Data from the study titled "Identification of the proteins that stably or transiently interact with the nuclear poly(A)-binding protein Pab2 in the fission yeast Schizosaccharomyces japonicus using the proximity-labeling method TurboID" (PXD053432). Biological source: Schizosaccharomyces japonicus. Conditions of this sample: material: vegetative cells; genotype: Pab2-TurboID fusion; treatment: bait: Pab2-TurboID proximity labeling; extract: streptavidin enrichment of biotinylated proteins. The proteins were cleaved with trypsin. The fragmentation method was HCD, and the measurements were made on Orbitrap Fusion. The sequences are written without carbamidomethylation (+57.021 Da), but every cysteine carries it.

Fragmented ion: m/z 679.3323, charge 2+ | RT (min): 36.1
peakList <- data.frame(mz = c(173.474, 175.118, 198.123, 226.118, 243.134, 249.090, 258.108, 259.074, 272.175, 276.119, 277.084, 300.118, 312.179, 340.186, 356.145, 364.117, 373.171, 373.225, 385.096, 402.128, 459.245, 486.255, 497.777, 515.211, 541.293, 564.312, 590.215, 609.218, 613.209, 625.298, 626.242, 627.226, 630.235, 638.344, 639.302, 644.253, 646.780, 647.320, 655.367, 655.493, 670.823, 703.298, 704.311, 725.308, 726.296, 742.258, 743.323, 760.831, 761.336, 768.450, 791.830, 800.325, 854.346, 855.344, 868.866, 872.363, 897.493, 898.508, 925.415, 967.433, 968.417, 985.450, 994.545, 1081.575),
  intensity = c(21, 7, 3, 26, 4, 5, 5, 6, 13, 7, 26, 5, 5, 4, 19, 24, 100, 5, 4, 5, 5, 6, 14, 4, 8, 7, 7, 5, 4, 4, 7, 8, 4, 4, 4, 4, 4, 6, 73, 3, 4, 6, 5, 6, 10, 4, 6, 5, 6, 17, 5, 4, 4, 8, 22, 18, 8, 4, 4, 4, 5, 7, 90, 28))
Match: M[+15.9949]ESPELPVFHR (almost certain, 99%)
Modified residues: oxidation on M1
Intensity explained: 46%
Bond coverage: 8 of 10
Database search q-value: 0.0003
Taxon: Schizosaccharomyces japonicus
Order not shown by the fragments: M1-E2, P7-V8
Fragment matches: 175.12 [y1]; 249.09 [a2]; 259.07 [b2-H2O]; 277.08 [b2]; 300.12 [b3-CH4SO]; 312.18 [y2]; 340.19 [int. PEL]; 364.12 [b3]; 459.25 [y3]; 497.78 [y8^2]; 541.29 [y9^2]; 590.22 [b5]; 638.34 [y5-NH3]; 639.30 [b6-CH4SO]; 655.37 [y5]; 670.82 [precursor-NH3^2]; 703.30 [b6]; 768.45 [y6]; 897.49 [y7]; 994.55 [y8]; 1081.58 [y9]
Likely interfering peptide: EIDNGDVEIPQE, charge 2, m/z 679.31; its peaks: 243.13 [b2]; 276.12 [y2]; 373.17 [y3]; 486.26 [y4]; 644.25 [b6]; 743.32 [b7]; 872.36 [b8]; 985.45 [b9]